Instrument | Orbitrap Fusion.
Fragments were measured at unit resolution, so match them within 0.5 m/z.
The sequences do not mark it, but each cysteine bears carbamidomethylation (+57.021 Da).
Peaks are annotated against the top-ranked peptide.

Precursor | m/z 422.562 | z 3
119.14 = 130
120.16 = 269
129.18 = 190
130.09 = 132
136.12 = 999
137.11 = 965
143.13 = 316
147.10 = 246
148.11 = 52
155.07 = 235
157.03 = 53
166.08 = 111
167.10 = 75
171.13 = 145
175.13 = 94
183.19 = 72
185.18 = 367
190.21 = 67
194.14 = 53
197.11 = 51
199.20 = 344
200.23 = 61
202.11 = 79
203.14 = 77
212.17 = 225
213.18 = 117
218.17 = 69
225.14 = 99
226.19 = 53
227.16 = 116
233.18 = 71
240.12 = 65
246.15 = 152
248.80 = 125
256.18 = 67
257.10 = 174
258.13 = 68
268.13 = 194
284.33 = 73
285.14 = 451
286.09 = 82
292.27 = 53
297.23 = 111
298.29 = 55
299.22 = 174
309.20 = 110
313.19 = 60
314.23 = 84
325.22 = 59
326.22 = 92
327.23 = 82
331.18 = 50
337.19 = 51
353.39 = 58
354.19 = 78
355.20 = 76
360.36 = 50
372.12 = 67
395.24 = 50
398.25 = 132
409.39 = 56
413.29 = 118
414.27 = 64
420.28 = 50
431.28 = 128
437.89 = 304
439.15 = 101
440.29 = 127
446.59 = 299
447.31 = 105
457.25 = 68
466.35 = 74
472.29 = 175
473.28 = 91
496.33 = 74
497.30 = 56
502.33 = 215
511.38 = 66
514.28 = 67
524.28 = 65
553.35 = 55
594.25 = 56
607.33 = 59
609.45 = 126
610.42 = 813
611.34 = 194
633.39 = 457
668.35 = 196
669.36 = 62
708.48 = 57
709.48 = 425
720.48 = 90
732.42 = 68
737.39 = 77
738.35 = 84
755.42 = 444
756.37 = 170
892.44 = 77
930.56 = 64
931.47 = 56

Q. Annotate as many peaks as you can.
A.
* 155.07 = y1
* 212.17 = y2
* 299.22 = y3
* 413.29 = y4
* 514.28 = y5
* 668.35 = y7
* 755.42 = y8
* 892.44 = y9
* 446.59 = y9^2
* 227.16 = b2
* 194.14 = y2-H2O
* 395.24 = y4-H2O
* 496.33 = y5-H2O
* 737.39 = y8-H2O
* 738.35 = y8-NH3
* 437.89 = y9-H2O^2
* 199.20 = a2
* 120.16 = imm F
* 669.36 = y7 M+1
* 756.37 = y8 M+1

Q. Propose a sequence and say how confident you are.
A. IIFHSGPTNSGK[+8.0142]
Assignment confidence: 99%
Alternative assignments: -

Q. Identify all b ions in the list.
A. b2.

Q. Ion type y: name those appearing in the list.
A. y1, y2, y3, y4, y5, y7, y8 and y9.

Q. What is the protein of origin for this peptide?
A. ATP-dependent RNA helicase SUPV3L1, mitochondrial (SUPV3L1, Q8IYB8), residues 202 to 213.

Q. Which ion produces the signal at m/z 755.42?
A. At m/z 755.42 the ion is y8, which denotes the last 8 residues (SGPTNSGK), charge 1+.